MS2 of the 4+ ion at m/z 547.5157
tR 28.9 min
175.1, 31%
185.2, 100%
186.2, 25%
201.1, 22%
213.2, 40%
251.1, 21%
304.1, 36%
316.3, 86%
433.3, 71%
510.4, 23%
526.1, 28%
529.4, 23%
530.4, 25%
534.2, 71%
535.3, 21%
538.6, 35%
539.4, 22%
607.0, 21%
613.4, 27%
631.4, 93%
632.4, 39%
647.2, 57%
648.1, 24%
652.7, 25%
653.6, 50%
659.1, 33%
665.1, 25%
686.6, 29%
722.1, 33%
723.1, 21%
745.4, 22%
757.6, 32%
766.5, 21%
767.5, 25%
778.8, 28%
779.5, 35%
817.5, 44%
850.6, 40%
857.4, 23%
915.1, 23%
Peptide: IVEEGKPEHFFENPTEER [0.99]
Mods: none | Theoretical neutral mass: 2186.0280 Da | Share of listed intensity explained: 57% | Order taken from the database: I1-V2, E3-K6, P7-E8, F10-E12
Matched peaks:
- y1, 175.1
- a2, 185.2
- b2, 213.2
- y2, 304.1
- y5++, 316.3
- y3, 433.3
- b9++, 510.4
- y4, 534.2
- y4 iso1, 535.3
- y5, 631.4
- y5 iso1, 632.4
- y10++, 653.6
- y16+++, 659.1
- b12++, 722.1
- y6, 745.4
- y12++, 766.5
- b13++, 778.8
- y7-NH3, 857.4

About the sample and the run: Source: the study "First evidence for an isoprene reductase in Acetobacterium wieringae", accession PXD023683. Conditions of this sample: organism: enrichment culture (Acetobacterium wieringae and Comamonas sp.); material: cells; medium: H2/bicarbonate minimal medium; treatment: no isoprene; time: 10 days. enzyme=trypsin. Instrument = Orbitrap Fusion Lumos; fragmentation = HCD. Fragment tolerance: 0.5 m/z.